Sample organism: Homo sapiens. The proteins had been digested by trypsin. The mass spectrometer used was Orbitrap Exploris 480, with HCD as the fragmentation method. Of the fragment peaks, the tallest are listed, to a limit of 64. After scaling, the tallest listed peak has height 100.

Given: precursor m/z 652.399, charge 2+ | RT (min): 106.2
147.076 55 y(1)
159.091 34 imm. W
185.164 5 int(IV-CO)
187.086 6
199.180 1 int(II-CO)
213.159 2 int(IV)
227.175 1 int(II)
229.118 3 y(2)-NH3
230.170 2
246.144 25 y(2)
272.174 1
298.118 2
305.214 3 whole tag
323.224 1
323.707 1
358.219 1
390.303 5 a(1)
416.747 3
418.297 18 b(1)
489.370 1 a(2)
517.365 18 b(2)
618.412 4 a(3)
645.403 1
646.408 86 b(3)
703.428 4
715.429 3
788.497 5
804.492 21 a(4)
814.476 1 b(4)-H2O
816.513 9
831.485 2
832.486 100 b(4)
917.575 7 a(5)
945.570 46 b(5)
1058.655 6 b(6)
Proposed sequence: (+304.21)-LVEWIIVQ, 0.99
Modified residues: a TMTpro tag on the N-terminus
Elemental formula: C57[13C]7H103N11[15N]2O15
Share of listed intensity explained: 92%
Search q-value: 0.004
Source protein: Transgelin (TAGLN, Q01995)
Organism: Homo sapiens
Precursor neutral mass: 1302.783 Da